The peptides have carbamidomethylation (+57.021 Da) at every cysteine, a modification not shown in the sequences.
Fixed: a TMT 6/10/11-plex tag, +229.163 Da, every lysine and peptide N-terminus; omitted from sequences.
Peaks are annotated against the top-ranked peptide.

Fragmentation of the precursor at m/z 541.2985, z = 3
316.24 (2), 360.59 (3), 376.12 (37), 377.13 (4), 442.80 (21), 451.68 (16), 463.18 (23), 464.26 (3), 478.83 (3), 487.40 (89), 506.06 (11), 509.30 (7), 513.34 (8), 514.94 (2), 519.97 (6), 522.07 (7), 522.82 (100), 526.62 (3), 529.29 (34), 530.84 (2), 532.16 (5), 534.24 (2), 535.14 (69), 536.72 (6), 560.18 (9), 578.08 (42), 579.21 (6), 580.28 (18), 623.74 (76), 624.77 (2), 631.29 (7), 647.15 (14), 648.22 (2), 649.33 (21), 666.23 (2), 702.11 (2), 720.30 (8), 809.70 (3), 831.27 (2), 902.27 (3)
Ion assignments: [(376.12, "y1"), (463.18, "y2"), (578.08, "y3"), (649.33, "y4"), (720.30, "y5"), (360.59, "y5(2+)"), (647.15, "b5"), (831.27, "b7"), (902.27, "b8"), (451.68, "b8(2+)"), (487.40, "b9(2+)"), (522.82, "b10(2+)"), (580.28, "b11(2+)"), (623.74, "b12(2+)"), (560.18, "y3-H2O"), (631.29, "y4-H2O"), (442.80, "b8-H2O(2+)"), (535.14, "prec-H2O(3+)"), (377.13, "y1 isotope"), (464.26, "y2 isotope"), (579.21, "y3 isotope"), (648.22, "b5 isotope")]
Peptide matches:
- STTGAPSAAADSK (prob. 0.99)
Molecular formula: C62[13C]8H118N16[15N]2O25
Calculated monoisotopic mass: 1620.8725 Da
Backbone bonds with an ion: 7 of 12
Organism: Mus musculus
Observed mass: 1620.874 Da

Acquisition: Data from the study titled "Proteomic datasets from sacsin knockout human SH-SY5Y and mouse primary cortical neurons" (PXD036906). The sample is from Mus musculus. enzyme=trypsin. MS/MS fragmentation: CID. Fragment m/z values are accurate only to about 0.5.